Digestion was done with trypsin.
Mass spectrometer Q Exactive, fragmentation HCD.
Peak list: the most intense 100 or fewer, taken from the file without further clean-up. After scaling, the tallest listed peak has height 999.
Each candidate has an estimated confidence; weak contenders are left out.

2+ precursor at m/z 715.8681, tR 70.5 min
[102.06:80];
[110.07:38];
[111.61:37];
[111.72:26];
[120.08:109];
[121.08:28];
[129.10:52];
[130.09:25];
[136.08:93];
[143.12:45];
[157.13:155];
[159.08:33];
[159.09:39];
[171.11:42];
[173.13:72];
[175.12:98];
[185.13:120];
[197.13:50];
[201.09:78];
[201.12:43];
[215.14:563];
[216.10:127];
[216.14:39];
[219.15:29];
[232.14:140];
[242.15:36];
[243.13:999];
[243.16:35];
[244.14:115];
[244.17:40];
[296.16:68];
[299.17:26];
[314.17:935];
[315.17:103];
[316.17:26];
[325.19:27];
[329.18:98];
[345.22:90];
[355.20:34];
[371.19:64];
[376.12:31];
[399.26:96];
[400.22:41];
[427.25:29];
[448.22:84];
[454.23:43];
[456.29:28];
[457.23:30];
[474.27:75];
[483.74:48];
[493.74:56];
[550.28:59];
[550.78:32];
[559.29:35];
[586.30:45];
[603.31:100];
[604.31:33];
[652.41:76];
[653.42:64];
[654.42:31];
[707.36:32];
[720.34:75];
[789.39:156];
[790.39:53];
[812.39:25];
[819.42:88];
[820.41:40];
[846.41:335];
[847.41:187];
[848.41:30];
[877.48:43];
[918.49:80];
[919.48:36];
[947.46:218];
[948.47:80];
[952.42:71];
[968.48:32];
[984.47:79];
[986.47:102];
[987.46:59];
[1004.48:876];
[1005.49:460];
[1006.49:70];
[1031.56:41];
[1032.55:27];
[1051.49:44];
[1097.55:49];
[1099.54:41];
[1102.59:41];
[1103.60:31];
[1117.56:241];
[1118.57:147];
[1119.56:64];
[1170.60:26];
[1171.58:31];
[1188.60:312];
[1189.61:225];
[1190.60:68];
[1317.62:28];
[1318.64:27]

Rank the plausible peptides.
LEALGTGWEELGR, probability 0.99

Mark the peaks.
175.12 = y1, 232.14 = y2, 345.22 = y3, 474.27 = y4, 603.31 = y5, 789.39 = y6, 846.41 = y7, 947.46 = y8, 1004.48 = y9, 1117.56 = y10, 559.29 = y10²⁺, 1188.60 = y11, 243.13 = b2, 314.17 = b3, 427.25 = b4, 986.47 = y9-H2O, 987.46 = y9-NH3, 493.74 = y9-H2O²⁺, 550.28 = y10-H2O²⁺, 1170.60 = y11-H2O, 1171.58 = y11-NH3, 296.16 = b3-H2O, 215.14 = a2, 399.26 = a4, 707.36 = p-NH3²⁺, 143.12 = LG-CO internal, 157.13 = AL-CO internal, 159.08 = GT internal, 171.11 = LG internal, 185.13 = AL internal, 201.09 = EA internal, 216.10 = GTG internal, 242.15 = ALG internal, 329.18 = LGTG internal, 371.19 = EALG internal, 102.06 = immonium E, 159.09 = immonium W, 216.14 = a2+i, 244.14 = b2+i, 315.17 = b3+i, 550.78 = y10-H2O²⁺+i, 604.31 = y5+i, 790.39 = y6+i, 847.41 = y7+i, 848.41 = y7+2i, 948.47 = y8+i, 1005.49 = y9+i, 1006.49 = y9+2i, 1118.57 = y10+i, 1119.56 = y10+2i, 1189.61 = y11+i